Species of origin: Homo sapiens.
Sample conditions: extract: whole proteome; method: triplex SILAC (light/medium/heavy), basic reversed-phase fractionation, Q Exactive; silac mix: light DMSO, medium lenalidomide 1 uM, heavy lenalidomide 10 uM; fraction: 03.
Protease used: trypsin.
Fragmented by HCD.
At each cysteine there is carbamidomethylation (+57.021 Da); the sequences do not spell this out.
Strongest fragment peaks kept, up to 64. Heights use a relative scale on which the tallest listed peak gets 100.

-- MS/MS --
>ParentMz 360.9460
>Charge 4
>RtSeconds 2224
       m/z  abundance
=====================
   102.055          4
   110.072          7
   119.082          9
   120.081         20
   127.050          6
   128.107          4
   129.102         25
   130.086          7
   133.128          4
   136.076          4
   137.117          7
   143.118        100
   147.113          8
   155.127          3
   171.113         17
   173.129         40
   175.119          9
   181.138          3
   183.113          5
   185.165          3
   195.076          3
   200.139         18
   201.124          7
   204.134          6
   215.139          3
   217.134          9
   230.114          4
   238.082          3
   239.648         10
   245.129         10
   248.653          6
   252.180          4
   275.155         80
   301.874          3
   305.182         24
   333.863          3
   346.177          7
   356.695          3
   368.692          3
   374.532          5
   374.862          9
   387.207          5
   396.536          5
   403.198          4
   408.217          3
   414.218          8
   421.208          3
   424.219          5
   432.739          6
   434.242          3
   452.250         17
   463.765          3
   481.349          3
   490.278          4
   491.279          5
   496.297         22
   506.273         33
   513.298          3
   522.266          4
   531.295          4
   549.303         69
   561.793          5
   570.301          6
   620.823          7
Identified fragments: 175.119 [y1]; 239.648 [y3(2+)]; 368.692 [y5(2+)]; 432.739 [y6(2+)]; 506.273 [y7(2+)]; 570.301 [y8(2+)]; 620.823 [y9(2+)]; 414.218 [y9(3+)]; 201.124 [b2]; 561.793 [y8-NH3(2+)]; 183.113 [b2-H2O]; 173.129 [a2]; 102.055 [imm E]; 120.081 [imm F]
Candidates, best first:
1. SLTQFKEEFRR (confidence 99%)
Modifications: none | Error: +1.9 ppm | Protein match: KICSTOR complex protein SZT2 (SZT2, Q5T011) | Position in protein: 1752-1762 | Taxon: Homo sapiens | Precursor neutral mass: 1439.755 Da | Order taken from the database: S1-L2, F9-R10